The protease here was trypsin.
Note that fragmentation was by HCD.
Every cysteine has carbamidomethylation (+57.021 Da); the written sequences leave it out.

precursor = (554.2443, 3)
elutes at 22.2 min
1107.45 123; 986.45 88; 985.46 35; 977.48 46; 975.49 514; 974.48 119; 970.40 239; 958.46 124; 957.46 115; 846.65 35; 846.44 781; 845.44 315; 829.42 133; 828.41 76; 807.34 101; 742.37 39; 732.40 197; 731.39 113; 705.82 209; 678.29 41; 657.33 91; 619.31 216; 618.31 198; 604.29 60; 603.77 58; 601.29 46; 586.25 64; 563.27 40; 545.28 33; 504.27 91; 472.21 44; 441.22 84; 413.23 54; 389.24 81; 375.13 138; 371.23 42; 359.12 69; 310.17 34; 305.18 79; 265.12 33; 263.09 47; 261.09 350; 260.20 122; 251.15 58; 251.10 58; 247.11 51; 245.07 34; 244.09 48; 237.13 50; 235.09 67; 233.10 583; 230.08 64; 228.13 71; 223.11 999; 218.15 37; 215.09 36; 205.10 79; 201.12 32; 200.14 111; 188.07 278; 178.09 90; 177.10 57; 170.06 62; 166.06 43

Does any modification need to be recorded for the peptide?
No, none.

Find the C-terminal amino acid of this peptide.
Lysine [K].

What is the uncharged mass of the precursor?
It comes to 1659.711 Da, via (m/z − 1.00728) × 3.

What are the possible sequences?
1. SYGFVHYEDEESAK: 99%

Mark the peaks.
y2 at 218.15; y3 at 305.18; y5 at 563.27; y6 at 678.29; y7 at 807.34; y8 at 970.40; y9 at 1107.45; y10^2 at 603.77; y12^2 at 705.82; b2 at 251.10; y2-H2O at 200.14; y2-NH3 at 201.12; b2-H2O at 233.10; a2 at 223.11; int GFVH at 441.22

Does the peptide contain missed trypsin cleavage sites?
None.